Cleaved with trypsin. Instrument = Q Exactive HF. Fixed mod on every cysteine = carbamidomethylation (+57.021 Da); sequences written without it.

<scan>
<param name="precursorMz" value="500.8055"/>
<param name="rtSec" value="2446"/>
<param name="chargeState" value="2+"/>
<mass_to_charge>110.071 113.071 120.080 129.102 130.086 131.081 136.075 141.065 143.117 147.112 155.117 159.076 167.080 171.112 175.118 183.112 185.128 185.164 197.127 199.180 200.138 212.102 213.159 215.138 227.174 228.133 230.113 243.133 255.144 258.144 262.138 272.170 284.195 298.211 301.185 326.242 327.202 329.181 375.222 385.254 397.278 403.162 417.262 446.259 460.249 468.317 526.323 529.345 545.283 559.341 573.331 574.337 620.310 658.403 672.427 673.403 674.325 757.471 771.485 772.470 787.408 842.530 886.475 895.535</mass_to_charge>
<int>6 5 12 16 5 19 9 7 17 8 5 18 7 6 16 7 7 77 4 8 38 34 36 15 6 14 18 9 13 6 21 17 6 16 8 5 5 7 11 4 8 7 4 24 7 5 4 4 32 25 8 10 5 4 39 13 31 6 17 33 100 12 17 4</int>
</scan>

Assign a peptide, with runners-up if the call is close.
* ASAVLIAIDK: 99%

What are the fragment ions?
147.112 = y1, 262.138 = y2, 375.222 = y3, 446.259 = y4, 559.341 = y5, 672.427 = y6, 842.530 = y8, 159.076 = b2, 230.113 = b3, 329.181 = b4, 129.102 = y1-H2O, 130.086 = y1-NH3, 141.065 = b2-H2O, 212.102 = b3-H2O, 131.081 = a2, 301.185 = a4, 258.144 = int. SAV, 284.195 = int. AVL, 298.211 = int. LIA, 326.242 = int. VLI, 397.278 = int. AVLI

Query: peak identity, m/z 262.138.
What appears at m/z 262.138 is y2, namely the last 2 residues (DK), charge 1+.

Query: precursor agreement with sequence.
Since the calculated m/z is 500.8055, the error works out to 0.0 ppm.